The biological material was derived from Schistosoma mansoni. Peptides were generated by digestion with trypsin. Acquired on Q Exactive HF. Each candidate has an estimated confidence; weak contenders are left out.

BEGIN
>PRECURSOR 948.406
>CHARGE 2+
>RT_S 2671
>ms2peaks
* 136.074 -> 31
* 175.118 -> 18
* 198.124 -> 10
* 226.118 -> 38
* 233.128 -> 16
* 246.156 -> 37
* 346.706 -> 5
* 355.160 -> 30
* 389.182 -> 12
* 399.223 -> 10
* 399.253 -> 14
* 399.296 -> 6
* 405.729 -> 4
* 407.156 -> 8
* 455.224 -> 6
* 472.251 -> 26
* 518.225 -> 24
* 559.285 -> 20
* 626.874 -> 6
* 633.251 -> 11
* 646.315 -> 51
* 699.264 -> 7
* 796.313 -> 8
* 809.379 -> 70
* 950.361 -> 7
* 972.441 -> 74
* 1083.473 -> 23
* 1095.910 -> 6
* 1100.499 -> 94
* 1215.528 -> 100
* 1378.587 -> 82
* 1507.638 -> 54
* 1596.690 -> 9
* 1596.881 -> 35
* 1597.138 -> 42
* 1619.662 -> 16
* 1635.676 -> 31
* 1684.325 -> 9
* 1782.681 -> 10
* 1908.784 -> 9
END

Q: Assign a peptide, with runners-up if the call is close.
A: YPQEYDQYYSSPEAR [near certain, 99%]

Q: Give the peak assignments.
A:
* 1215.528 = y10
* 1100.499 = y9
* 1378.587 = y11
* 972.441 = y8
* 809.379 = y7
* 1507.638 = y12
* 646.315 = y6
* 226.118 = int(PQ)
* 246.156 = y2
* 136.074 = imm Y
* 355.160 = int(PQE)
* 472.251 = y4
* 518.225 = b4
* 1083.473 = y9-NH3
* 559.285 = y5
* 175.118 = y1
* 233.128 = a2
* 389.182 = b3
* 633.251 = int(PQEYD)
* 198.124 = int(PQ-CO)
* 796.313 = b6
* 407.156 = int(YDQ)
* 455.224 = y4-NH3

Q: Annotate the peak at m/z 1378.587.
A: What appears at m/z 1378.587 is y11, namely the last 11 residues (YDQYYSSPEAR), charge 1+.